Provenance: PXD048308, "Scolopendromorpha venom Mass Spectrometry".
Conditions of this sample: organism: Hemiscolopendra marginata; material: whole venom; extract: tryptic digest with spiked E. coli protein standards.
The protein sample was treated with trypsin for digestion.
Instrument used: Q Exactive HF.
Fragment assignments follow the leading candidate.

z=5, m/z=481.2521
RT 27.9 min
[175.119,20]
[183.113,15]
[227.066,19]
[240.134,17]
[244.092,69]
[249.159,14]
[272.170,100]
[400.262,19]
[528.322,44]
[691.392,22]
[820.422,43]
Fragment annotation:
ion	m/z
y1	175.119
y2	272.170
y3	400.262
y5	528.322
y6	691.392
y7	820.422
b2	244.092
b2-NH3	227.066
Best hit: DQVDKEKFTSYLKEYGAKPR
Match confidence: very likely, 90%
Mods: none; Calculated mass: 2401.2278 Da; Precursor mass error: -1.5 ppm; Matched intensity: 88%; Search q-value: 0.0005; Protein: Venom protein (A0A646QEX9); Order taken from the database: D1-Q2, V3-K13, G16-A17